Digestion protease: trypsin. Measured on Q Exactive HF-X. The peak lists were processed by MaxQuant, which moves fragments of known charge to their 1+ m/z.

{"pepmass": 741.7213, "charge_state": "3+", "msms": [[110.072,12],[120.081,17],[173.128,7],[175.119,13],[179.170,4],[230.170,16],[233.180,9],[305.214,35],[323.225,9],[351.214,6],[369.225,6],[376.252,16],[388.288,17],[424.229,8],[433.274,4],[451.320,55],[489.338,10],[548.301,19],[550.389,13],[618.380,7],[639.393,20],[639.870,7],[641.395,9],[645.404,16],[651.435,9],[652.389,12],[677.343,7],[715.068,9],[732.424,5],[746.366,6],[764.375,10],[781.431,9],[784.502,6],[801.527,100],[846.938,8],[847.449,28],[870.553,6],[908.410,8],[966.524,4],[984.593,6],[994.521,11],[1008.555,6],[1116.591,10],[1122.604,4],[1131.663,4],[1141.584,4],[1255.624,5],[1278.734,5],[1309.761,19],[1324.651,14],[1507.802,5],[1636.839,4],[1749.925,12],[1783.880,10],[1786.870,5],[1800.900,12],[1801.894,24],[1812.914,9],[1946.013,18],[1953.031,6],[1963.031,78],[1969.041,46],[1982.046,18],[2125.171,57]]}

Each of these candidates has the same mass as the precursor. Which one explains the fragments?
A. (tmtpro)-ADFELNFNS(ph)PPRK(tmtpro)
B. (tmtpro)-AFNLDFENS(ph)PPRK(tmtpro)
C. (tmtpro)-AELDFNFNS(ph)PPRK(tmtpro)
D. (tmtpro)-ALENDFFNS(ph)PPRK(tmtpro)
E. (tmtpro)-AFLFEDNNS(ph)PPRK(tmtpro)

The answer is D, (tmtpro)-ALENDFFNS(ph)PPRK(tmtpro). Match counts for b and y ions: 6 for A, 5 for B, 7 for C, 11 for D and 5 for E.

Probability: 99%
Fragment matches: 120.081: imm(F), 305.214: intact tag, 351.214: int. PPR, 376.252: b1, 451.320: y1, 489.338: b2, 618.380: b3, 639.870: y8-H3PO4++, 732.424: b4, 746.366: y9++, 784.502: y4-NH3, 801.527: y4, 847.449: b5, 870.553: y5-H3PO4, 966.524: a6, 984.593: y6-H3PO4, 994.521: b6, 1131.663: y7-H3PO4, 1141.584: b7, 1255.624: b8, 1278.734: y8-H3PO4, 1324.651: b9-H3PO4, 1507.802: y10-H3PO4, 1636.839: y11-H3PO4, 1749.925: y12-H3PO4